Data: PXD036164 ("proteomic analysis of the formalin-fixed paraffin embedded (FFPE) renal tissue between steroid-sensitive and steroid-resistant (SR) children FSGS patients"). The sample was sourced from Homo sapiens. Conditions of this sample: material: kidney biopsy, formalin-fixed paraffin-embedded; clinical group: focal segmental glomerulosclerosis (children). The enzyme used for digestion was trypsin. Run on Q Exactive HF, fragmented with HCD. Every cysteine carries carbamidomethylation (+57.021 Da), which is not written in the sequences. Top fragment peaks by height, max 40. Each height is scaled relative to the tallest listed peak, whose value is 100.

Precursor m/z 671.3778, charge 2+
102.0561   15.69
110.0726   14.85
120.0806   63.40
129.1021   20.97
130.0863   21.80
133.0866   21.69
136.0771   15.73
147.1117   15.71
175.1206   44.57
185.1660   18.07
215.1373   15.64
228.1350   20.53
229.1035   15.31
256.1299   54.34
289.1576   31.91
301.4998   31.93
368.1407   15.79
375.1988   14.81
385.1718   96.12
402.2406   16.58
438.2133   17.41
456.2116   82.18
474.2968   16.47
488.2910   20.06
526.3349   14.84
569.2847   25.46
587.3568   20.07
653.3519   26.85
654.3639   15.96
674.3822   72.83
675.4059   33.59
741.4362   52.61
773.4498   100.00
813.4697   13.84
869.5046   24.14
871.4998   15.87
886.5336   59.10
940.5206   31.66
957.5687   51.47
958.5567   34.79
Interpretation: (+27.99)-NLEAIVSVIAER - highly likely, 90%
Theoretical neutral mass: 1340.7300 Da
Share of listed intensity explained: 55%
Cleavages seen: 9 of 11
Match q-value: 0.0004
Neutral mass: 1340.741 Da
Peak identities: 102.06 [imm E], 175.12 [y1], 228.14 [a2], 256.13 [b2], 368.14 [b3-NH3], 375.20 [y3], 385.17 [b3], 456.21 [b4], 488.29 [y4], 569.28 [b5], 587.36 [y5], 674.38 [y6], 773.45 [y7], 869.50 [y8-NH3], 886.53 [y8], 957.57 [y9]